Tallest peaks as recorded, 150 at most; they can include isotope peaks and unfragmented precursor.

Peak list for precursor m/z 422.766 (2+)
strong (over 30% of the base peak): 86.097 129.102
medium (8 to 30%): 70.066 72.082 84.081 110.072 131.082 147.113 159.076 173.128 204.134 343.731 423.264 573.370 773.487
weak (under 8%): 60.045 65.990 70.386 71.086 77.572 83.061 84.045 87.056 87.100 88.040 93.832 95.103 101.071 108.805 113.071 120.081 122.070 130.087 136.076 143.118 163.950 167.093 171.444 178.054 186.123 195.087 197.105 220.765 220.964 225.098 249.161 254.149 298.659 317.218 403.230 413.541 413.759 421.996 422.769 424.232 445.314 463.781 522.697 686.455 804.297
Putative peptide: ASIQKIGK, 99%
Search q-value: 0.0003
Observed mass: 843.517 Da
Assignments:
  86.097 Imm-L/I
  129.102 y(1)-H2O
  84.081 Imm-K-NH3
  147.113 y(1)
  573.370 y(5)
  773.487 y(7)
  204.134 y(2)
  131.082 a(2)
  343.731 y(6)^2
  159.076 b(2)
  686.455 y(6)
  422.769 precursor^2
  130.087 y(1)-NH3
  445.314 y(4)
  317.218 y(3)
  87.100 Imm-L/I isotope
  186.123 y(2)-H2O
  254.149 b(3)-H2O
  84.045 Imm-Q-NH3
  101.071 Imm-Q
  60.045 Imm-S
  413.759 precursor-H2O^2

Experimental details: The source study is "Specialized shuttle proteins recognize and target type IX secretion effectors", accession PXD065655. Derived from Flavobacterium johnsoniae. Experimental condition: strain: CJ1827 (streptomycin-resistant derivative of ATCC 17061); material: cell lysate; medium: Casitone Yeast Extract (CYE); extract: anti-GFP co-immunoprecipitation after DSSO cross-linking. The sample was digested using trypsin. Data were collected on Q Exactive Plus. These are deconvoluted peaks, so an ion of higher charge, the precursor included, can appear at its 1+ m/z.